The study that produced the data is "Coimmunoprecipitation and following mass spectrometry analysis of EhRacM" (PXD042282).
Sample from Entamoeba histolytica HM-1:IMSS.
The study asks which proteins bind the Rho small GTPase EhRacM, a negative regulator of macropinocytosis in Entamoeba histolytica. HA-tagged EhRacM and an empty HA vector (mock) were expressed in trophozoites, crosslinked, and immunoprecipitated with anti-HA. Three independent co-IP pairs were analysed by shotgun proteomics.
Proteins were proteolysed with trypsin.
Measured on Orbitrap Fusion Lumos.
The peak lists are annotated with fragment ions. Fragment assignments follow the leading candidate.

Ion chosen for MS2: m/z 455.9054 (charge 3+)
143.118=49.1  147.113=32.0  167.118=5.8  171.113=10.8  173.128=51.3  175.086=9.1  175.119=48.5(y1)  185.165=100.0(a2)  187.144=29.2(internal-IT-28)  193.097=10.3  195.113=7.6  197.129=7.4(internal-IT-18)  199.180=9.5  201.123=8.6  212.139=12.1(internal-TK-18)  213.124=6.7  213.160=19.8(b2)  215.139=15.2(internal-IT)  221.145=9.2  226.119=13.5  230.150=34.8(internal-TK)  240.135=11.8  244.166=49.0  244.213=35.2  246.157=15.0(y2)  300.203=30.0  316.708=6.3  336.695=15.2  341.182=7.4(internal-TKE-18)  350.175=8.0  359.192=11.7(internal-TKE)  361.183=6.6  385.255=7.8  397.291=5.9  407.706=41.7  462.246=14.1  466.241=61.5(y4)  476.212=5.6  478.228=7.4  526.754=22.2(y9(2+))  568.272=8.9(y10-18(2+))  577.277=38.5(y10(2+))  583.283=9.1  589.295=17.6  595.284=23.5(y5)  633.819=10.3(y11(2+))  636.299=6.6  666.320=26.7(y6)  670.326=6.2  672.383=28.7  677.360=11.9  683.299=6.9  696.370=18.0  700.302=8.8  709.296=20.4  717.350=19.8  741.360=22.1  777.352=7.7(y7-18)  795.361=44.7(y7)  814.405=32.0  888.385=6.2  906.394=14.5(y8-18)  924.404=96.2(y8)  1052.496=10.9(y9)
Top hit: VITKEEAEGYAR - 0.99
PTMs: none
Calculated monoisotopic mass: 1364.6936 Da
Protein match: Rab family GTPase (EHI_026420, A0A8U0WPF5)
Residues: 129-140